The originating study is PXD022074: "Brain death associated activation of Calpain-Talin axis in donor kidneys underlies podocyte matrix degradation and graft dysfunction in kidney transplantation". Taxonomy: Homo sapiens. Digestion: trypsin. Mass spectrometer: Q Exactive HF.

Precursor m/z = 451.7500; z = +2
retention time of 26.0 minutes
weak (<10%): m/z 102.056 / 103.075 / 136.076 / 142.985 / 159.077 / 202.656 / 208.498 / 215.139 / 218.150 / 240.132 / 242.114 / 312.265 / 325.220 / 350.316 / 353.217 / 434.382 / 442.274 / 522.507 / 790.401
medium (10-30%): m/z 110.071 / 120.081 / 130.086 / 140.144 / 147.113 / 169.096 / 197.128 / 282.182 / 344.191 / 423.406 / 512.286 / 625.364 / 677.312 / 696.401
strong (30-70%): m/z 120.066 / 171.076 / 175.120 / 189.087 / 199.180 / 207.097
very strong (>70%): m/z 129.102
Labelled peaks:
120.07: y1
189.09: y2-H2O
207.10: y2
625.36: b7
512.29: b6
344.19: b4
282.18: internal PAL
696.40: b8
353.22: internal APAL
102.06: y1-H2O
240.13: internal APA
Peptide: GSKAPALAST (prob. 99%)
Modified residues: none | Chemical formula: C38H67N11O14 | Theoretical neutral mass: 901.4869 Da | Precursor mass error: -1.6 ppm | Bonds covered: 5 of 9 | Source protein: Unconventional myosin-VIIb (MYO7B, Q6PIF6) | Species: Homo sapiens | Measured neutral mass: 901.485 Da